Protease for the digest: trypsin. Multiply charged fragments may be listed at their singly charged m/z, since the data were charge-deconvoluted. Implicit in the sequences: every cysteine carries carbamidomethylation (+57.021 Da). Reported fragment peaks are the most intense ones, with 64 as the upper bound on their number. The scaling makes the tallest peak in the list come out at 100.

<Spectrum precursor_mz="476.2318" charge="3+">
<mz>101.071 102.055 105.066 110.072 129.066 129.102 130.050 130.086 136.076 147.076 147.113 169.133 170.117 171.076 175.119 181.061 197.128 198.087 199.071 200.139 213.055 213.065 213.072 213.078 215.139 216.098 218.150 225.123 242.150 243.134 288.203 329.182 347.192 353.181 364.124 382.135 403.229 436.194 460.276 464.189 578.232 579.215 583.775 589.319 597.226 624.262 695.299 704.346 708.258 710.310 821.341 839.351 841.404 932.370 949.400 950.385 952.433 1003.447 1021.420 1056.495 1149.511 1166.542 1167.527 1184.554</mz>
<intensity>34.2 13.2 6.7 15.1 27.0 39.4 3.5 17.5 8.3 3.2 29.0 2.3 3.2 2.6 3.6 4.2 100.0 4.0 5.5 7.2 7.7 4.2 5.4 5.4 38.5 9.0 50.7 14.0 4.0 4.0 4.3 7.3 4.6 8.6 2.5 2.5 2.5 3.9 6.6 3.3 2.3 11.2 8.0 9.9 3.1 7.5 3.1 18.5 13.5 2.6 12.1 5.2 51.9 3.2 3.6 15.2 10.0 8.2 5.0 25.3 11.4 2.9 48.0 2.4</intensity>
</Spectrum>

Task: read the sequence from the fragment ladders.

The precursor is at m/z 476.2318, its charge is 3+, and its neutral mass is 1425.674 Da.

y series, read from the C-terminus, starting from water plus a proton (19.018):
y1 147.113: +128.095 = K
y2 218.150: +71.037 = A
y3 347.192: +129.042 = E
y4 460.276: +113.084 = L/I
y5 589.319: +129.043 = E
y6 704.346: +115.027 = D
y7 841.404: +137.058 = H
y9 1056.495: +215.091 = a gap (could be N + T, or Q + S, in either order)
y10 1184.554: +128.059 = Q
Between the last y ion and the whole peptide (MH+): 242.13 = a gap (could be E + L/I, or K + N, in either order)

Partial sequence: <gap 242.13>Q<gap 215.091>HDELEAK. L stands for leucine or isoleucine, which have the same mass.

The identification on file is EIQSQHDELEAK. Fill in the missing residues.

242.13 Da is EI, whose residues add up to 242.127.
215.091 Da is SQ, whose residues add up to 215.091.
Its calculated mass is 1425.674 Da, and the precursor gives 1425.674.

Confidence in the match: very high, 99%
Ions assigned:
imm. Q	101.071
a1	102.055
imm. H	110.072
y1-H2O	129.102
y1-NH3	130.086
y1	147.113
QS-H2O internal	198.087
y2-H2O	200.139
a2	215.139
QS internal	216.098
y2	218.150
b2-H2O	225.123
IQ internal	242.150
b2	243.134
y3-H2O	329.182
y3	347.192
b3-H2O	353.181
HDE-H2O internal	364.124
HDE internal	382.135
y4	460.276
y10-H2O²⁺	583.775
y5	589.319
y6	704.346
b7-NH3	821.341
y7	841.404
b8-H2O	949.400
b8-NH3	950.385
y8-NH3	952.433
y9	1056.495
y10-H2O	1166.542
y10-NH3	1167.527
y10	1184.554